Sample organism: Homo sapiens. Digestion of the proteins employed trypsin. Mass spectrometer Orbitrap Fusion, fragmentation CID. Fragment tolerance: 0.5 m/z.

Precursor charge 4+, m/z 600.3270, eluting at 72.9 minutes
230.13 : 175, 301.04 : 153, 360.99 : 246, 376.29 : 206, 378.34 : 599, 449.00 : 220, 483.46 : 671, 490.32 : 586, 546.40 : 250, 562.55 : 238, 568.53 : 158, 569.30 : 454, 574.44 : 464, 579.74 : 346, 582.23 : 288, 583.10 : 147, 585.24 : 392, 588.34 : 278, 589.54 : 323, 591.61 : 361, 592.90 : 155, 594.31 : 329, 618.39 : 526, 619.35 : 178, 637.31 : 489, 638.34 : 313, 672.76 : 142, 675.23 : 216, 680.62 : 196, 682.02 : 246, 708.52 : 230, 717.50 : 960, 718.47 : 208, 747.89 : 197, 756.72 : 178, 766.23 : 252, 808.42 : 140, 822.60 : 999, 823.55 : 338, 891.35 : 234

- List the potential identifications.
    (+229.16)-RIC(+57.02)GTGGC(+57.02)LASAPLHQNK(+229.16) - confident

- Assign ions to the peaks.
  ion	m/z
y1	376.29
y2	490.32
y3	618.39
y4++	378.34
y6++	483.46
y8++	562.55
b8++	546.40
b11++	682.02
b12++	717.50
b13++	766.23
b14++	822.60
b15++	891.35
b16+++	637.31
b17+++	675.23
b12-H2O++	708.52
y3 iso1	619.35

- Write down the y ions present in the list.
  y1, y2, y3, y4, y6 and y8.